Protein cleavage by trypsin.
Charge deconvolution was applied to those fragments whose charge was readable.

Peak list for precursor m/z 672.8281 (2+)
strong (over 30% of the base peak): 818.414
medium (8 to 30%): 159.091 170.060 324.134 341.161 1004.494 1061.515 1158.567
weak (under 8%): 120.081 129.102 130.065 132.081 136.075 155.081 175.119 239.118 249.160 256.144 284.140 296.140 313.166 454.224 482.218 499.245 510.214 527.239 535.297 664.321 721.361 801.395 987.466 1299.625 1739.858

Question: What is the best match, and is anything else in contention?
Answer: WPGWPGENVFR
ID confidence: 99%

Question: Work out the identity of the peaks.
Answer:
imm(F)	120.081
internal PG	155.081
imm(W)	159.091
y1+	175.119
a2+	256.144
b2+	284.140
a3+	313.166
b3+	341.161
a4+	499.245
b4+	527.239
y4+	535.297
y6+	721.361
y7-NH3+	801.395
y7+	818.414
y8-NH3+	987.466
y8+	1004.494
y9+	1061.515
y10+	1158.567

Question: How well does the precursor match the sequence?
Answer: The m/z should be 672.8278 in theory, so the error is +0.4 ppm.